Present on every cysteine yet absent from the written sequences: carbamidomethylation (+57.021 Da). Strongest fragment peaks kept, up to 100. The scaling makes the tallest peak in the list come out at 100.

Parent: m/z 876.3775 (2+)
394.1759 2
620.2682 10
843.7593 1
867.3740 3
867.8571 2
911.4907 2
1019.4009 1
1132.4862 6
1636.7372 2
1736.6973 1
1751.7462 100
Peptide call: DRCWADNTLPECSK (0.90)
Formula: C71H110N22O26S2 | Calculated mass: 1750.7403 Da | Share of listed intensity explained: 95% | Bond coverage: 3 of 13 | From protein: Afamin (Afm, O89020) | Organism: Mus musculus | Neutral mass: 1750.740 Da | Order not fixed by the main ion series: D1-T8, P10-E11, C12-K14
Ions assigned:
| m/z | ion |
|---|---|
| 394.1759 | y3 |
| 620.2682 | y5 |
| 867.3740 | parent-H2O²⁺ |
| 867.8571 | parent-NH3²⁺ |
| 1019.4009 | b8 |
| 1132.4862 | b9 |
| 1751.7462 | parent |

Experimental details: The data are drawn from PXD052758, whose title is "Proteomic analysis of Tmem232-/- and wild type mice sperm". The sample originates from Mus musculus. Experimental condition: material: sperm from caudal epididymis; time: 8 weeks old; multiplexed genotypes: Tmem232 knockout and wild type. Proteolysis was carried out with trypsin. Instrument | timsTOF Pro. Charge deconvolution was applied to those fragments whose charge was readable.